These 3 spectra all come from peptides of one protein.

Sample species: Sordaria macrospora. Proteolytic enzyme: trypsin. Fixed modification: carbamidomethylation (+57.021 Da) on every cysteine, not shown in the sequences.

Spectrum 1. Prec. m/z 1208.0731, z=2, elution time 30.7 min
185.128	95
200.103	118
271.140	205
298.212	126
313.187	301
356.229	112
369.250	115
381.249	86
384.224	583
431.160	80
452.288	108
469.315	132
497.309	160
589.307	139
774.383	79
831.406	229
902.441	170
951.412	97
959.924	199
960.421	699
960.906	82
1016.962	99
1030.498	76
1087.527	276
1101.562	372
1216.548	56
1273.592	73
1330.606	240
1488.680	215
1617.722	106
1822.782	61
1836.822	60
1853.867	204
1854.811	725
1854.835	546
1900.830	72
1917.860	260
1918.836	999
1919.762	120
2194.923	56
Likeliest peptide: IAQALPGM[Oxidation]EGTGGEGGAAGGQGGGAATR 0.99
Matched peaks: b2 185.13, internal AQ 200.10, internal AQA 271.14, b3 313.19, a4 356.23, b4 384.22, internal PGM[Oxidation]E 431.16, a5 469.32, b5 497.31, y7 589.31, y9 774.38, y10 831.41, y11 902.44, y23-NH3(2+) 951.41, y23(2+) 959.92, y13 1030.50, y14 1087.53, y15 1216.55, y16 1273.59, y17 1330.61, y19 1488.68, y20 1617.72, y23-CH4SO 1854.84, y23-H2O 1900.83, y23 1918.84

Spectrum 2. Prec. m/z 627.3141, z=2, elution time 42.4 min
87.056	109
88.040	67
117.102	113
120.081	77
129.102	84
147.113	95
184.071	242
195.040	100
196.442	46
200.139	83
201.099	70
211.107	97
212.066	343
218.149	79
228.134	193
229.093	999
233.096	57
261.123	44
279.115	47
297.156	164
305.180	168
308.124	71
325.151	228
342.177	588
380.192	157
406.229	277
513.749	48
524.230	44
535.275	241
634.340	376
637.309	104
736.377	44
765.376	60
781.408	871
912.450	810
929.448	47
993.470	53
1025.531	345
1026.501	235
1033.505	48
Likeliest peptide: NNLMFVETSAK 0.99
Matched peaks: a1 87.06, imm(F) 120.08, y1-H2O 129.10, y1 147.11, y2-H2O 200.14, a2 201.10, b2-NH3 212.07, y2 218.15, internal NL 228.13, b2 229.09, internal MF 279.12, y3 305.18, b3-NH3 325.15, b3 342.18, y4 406.23, y5 535.28, y6 634.34, y7 781.41, y8 912.45, y9 1025.53

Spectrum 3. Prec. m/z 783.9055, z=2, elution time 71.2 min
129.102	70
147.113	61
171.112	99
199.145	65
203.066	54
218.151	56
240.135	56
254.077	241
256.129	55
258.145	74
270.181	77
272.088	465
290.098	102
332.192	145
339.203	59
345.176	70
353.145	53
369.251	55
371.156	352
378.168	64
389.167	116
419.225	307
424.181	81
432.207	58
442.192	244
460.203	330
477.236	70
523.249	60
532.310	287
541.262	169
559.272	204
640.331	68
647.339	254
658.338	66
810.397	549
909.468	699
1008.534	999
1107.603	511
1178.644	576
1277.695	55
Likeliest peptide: DSSVAVVVYDISNAK 0.99
Matched peaks: y1-H2O 129.10, y1 147.11, internal VA 171.11, internal VV 199.15, b2 203.07, y2 218.15, internal SVA-H2O 240.14, internal SVA 258.15, internal VAV 270.18, b3-H2O 272.09, b3 290.10, y3 332.19, internal SSVA 345.18, internal VAVV 369.25, b4-H2O 371.16, internal VYD 378.17, b4 389.17, y4 419.23, a5 432.21, b5-H2O 442.19, b5 460.20, internal VVYD 477.24, y5 532.31, b6-H2O 541.26, b6 559.27, b7-H2O 640.33, y6 647.34, b7 658.34, y7 810.40, y8 909.47, y9 1008.53, y10 1107.60, y11 1178.64

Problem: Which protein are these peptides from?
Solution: Uncharacterized protein (SMACR_07167, A0A8S8ZQL1).

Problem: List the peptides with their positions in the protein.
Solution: DSSVAVVVYDISNAK (86-100), NNLMFVETSAK (149-159), IAQALPGMEGTGGEGGAAGGQGGGAATR (171-198).

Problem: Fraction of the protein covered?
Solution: 25% of the protein: 54 of 214 residues.